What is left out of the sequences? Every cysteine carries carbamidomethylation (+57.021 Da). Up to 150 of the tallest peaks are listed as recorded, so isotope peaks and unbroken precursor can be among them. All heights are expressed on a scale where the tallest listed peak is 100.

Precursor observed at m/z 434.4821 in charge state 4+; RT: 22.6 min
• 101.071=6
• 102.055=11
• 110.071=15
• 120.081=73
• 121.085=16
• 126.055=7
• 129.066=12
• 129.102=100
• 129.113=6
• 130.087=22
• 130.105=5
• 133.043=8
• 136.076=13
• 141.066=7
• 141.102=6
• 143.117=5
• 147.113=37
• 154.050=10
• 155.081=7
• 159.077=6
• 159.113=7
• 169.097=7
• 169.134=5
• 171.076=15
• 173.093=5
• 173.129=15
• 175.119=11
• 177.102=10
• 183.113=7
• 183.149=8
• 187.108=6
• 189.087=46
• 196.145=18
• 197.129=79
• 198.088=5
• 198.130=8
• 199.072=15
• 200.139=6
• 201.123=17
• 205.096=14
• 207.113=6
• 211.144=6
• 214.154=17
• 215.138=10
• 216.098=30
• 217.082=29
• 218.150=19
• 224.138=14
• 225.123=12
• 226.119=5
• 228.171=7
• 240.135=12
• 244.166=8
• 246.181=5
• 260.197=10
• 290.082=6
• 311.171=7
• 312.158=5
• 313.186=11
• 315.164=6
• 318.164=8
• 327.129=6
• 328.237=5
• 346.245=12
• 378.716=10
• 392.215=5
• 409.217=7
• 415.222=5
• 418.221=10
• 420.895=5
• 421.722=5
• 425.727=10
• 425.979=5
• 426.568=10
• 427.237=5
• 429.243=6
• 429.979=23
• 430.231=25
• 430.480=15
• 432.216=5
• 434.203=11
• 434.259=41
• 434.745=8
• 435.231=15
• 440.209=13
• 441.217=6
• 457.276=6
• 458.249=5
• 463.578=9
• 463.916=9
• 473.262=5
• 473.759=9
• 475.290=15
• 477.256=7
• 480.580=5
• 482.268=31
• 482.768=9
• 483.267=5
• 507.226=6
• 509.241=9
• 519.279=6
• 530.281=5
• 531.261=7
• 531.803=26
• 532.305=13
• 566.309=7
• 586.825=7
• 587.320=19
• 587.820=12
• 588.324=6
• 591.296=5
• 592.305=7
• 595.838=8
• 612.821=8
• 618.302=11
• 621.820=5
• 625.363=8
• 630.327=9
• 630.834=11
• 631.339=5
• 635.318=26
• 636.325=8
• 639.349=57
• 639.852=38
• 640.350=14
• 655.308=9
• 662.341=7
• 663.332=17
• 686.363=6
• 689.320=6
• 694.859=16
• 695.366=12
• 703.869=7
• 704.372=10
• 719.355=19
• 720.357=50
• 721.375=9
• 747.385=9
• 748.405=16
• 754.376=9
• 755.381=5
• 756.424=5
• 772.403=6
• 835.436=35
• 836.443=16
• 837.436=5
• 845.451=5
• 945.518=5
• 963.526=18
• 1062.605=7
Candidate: QLSESQVKSLCEKAK [99%]
Modified residues: only the fixed ones; Formula: C72H127N21O26S; Mass error: +0.6 ppm; Measured neutral mass: 1733.899 Da
Peak assignments: 147.113 = y1, 218.150 = y2, 346.245 = y3, 475.290 = y4, 635.318 = y5, 318.164 = y5^2, 748.405 = y6, 835.436 = y7, 418.221 = y7^2, 963.526 = y8, 482.268 = y8^2, 1062.605 = y9, 531.803 = y9^2, 595.838 = y10^2, 639.349 = y11^2, 426.568 = y11^3, 703.869 = y12^2, 747.385 = y13^2, 129.102 = y1-H2O, 130.087 = y1-NH3, 200.139 = y2-H2O, 201.123 = y2-NH3, 328.237 = y3-H2O, 457.276 = y4-H2O, 409.217 = y7-H2O^2, 945.518 = y8-H2O, 473.262 = y8-H2O^2, 473.759 = y8-NH3^2, 586.825 = y10-H2O^2, 587.320 = y10-NH3^2, 630.834 = y11-NH3^2, 694.859 = y12-H2O^2, 224.138 = b2-H2O, 225.123 = b2-NH3, 311.171 = b3-H2O, 312.158 = b3-NH3, 655.308 = b6-H2O, 754.376 = b7-H2O, 101.071 = a1, 214.154 = a2, 429.979 = p-H2O^4, 430.231 = p-NH3^4, 315.164 = internal SQV, 531.261 = internal LCEK, 102.055 = imm. E, 133.043 = imm. C(cam), 130.105 = y1-H2O 13C, 430.480 = p-NH3^4 13C, 482.768 = y8^2 13C, 483.267 = y8^2 13C2, 532.305 = y9^2 13C, 587.820 = y10-NH3^2 13C, 588.324 = y10-NH3^2 13C2, 631.339 = y11-NH3^2 13C, 636.325 = y5 13C, 639.852 = y11^2 13C, 640.350 = y11^2 13C2, 695.366 = y12-H2O^2 13C, 704.372 = y12^2 13C, 755.381 = b7-H2O 13C, 836.443 = y7 13C

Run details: Recorded for this sample: run type: standard. These are HCD spectra. These are synthetic peptides, not a digest.